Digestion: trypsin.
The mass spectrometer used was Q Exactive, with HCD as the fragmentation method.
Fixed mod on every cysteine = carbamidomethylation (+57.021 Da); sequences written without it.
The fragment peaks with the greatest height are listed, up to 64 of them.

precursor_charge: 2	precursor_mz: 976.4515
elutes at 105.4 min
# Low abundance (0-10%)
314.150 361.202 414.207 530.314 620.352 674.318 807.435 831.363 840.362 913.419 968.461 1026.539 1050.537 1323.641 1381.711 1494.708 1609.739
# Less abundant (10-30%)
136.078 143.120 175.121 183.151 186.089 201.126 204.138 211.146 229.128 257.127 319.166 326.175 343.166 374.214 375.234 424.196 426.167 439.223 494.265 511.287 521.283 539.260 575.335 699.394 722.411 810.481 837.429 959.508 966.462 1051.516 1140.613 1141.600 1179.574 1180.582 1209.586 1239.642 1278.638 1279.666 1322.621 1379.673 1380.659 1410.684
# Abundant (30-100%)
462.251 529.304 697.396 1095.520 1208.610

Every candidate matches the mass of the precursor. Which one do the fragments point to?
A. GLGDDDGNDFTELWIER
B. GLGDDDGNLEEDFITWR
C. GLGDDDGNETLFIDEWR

B

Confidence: almost certain, 99%
Annotated peaks:
143.120,a2
175.121,y1
343.166,b4
361.202,y2
462.251,y3
539.260,y8-H2O^2+
575.335,y4
722.411,y5
837.429,y6
840.362,b9-NH3
966.462,y7
1095.520,y8
1208.610,y9
1379.673,y11
1494.708,y12
1609.739,y13